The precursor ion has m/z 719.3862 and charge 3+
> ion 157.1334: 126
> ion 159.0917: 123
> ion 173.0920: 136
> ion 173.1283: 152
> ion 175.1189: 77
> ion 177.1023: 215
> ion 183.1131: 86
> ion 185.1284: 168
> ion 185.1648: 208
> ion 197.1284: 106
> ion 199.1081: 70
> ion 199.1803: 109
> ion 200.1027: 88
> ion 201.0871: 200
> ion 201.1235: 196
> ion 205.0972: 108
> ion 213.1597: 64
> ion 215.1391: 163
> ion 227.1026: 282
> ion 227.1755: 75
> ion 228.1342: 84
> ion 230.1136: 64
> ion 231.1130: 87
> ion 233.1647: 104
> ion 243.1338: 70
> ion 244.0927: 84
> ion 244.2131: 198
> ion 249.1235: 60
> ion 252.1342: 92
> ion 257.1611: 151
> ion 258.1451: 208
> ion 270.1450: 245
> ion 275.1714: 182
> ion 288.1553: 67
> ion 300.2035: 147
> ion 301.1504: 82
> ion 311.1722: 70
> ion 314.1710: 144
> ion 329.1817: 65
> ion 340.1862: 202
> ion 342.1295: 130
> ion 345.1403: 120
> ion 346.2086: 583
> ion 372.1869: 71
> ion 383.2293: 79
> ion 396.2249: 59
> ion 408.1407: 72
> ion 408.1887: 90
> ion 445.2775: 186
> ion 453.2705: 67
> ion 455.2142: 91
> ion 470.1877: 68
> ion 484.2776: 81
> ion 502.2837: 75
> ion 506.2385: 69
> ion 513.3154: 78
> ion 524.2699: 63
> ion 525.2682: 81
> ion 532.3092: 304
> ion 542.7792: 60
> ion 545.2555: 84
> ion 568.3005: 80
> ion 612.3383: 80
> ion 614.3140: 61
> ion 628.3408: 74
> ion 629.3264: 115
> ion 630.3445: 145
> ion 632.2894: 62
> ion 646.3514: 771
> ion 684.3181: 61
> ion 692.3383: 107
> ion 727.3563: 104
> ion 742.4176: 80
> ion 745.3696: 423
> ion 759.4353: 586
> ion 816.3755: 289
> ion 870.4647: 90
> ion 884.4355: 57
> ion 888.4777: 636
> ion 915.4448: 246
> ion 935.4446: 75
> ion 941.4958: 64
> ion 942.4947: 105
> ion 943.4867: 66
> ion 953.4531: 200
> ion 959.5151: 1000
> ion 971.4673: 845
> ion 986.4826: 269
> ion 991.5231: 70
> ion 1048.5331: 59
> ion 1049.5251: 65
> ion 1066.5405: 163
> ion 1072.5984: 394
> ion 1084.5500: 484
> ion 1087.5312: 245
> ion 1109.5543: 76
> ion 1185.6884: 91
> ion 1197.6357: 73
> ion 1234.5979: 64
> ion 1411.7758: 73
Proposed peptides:
1) LSSLTQDPEILAEINSVAQK	almost certain, 99%
Mods: none | Chemical formula: C93H158N24O34 | Calculated monoisotopic mass: 2155.1372 Da | Error: -0.2 ppm | Cleavages seen: 15 of 19 | Source protein: 4-alpha-glucanotransferase (EHI_148560, C4LT26) | Taxon: Entamoeba histolytica | Neutral mass: 2155.137 Da
Annotated peaks: int. LA-CO at 157.13, int. AE-CO at 173.09, a2 at 173.13, b2-H2O at 183.11, int. LA at 185.13, int. LT-H2O at 197.13, int. PE-CO at 199.11, int. IL-CO at 199.18, int. AQ at 200.10, int. AE at 201.09, b2 at 201.12, int. LT at 215.14, int. PE at 227.10, int. IL at 227.18, int. IN at 228.13, int. TQ at 230.11, int. EI at 243.13, int. QD at 244.09, y2-H2O at 257.16, y2-NH3 at 258.15, b3-H2O at 270.15, y2 at 275.17, b3 at 288.16, int. NSV at 301.15, int. LAE at 314.17, y3-NH3 at 329.18, int. PEI at 340.19, int. DPE at 342.13, int. TQD at 345.14, y3 at 346.21, int. NSVA at 372.19, b4-H2O at 383.23, y4 at 445.28, int. PEIL at 453.27, int. DPEI at 455.21, int. QDPE at 470.19, b5-H2O at 484.28, b5 at 502.28, y5 at 532.31, b6-H2O at 612.34, y6-H2O at 628.34, y6-NH3 at 629.33, b6 at 630.34, y6 at 646.35, b7-H2O at 727.36, b7 at 745.37, y7 at 759.44, y8-H2O at 870.46, y8 at 888.48, y9-H2O at 941.50, y9-NH3 at 942.49, b9-H2O at 953.45, y9 at 959.52, b9 at 971.47, b10-H2O at 1066.54, y10 at 1072.60, b10 at 1084.55, y11 at 1185.69, b11 at 1197.64, y13 at 1411.78

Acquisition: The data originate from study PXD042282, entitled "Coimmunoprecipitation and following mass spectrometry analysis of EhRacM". The biological material was derived from Entamoeba histolytica HM-1:IMSS. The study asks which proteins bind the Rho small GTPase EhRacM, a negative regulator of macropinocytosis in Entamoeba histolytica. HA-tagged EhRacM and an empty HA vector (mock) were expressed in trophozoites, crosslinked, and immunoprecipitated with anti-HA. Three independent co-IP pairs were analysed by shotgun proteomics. Conditions of this sample: strain: HM-1:IMSS; material: trophozoites; genotype: empty vector (pEhEx-HA mock); treatment: DSP crosslinking; medium: BIS medium; extract: anti-HA co-immunoprecipitation eluate. The digesting enzyme was trypsin. For these measurements the instrument was Orbitrap Fusion Lumos.